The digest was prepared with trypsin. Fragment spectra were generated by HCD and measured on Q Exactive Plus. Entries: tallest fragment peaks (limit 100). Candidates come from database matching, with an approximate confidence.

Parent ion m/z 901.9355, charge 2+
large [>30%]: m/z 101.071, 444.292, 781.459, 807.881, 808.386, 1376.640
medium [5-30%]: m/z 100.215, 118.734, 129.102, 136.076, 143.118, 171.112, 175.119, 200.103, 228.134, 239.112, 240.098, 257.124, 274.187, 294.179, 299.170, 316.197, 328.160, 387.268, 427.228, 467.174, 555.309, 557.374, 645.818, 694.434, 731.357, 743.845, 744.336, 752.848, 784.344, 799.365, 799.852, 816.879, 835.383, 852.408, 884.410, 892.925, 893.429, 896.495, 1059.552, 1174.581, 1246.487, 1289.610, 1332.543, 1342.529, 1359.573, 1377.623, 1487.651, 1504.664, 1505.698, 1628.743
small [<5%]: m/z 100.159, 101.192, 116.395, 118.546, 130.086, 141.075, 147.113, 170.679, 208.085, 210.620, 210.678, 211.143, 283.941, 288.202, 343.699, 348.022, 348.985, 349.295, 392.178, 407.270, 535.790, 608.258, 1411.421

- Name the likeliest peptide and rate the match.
  VAQQSDDYDSHLGIVR - 99%

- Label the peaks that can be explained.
  imm. Q (101.071), imm. Y (136.076), a2 (143.118), b2 (171.112), y1 (175.119), AQ internal (200.103), QQ internal (257.124), y2 (274.187), b3 (299.170), AQQ internal (328.160), y3 (387.268), b4 (427.228), y4 (444.292), y5 (557.374), y6 (694.434), y13-H2O^2 (743.845), y13-NH3^2 (744.336), y13^2 (752.848), y7 (781.459), y14-H2O^2 (807.881), y14^2 (816.879), y15^2 (852.408), prec-H2O^2 (892.925), prec-NH3^2 (893.429), y8 (896.495), y9 (1059.552), y10 (1174.581), b11 (1246.487), y11 (1289.610), b12-NH3 (1342.529), b12 (1359.573), y12 (1376.640), y13-NH3 (1487.651), b15 (1628.743)

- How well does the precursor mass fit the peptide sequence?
  By calculation the m/z is 901.9370, which means an error of -1.7 ppm.

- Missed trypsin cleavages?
  No missed sites.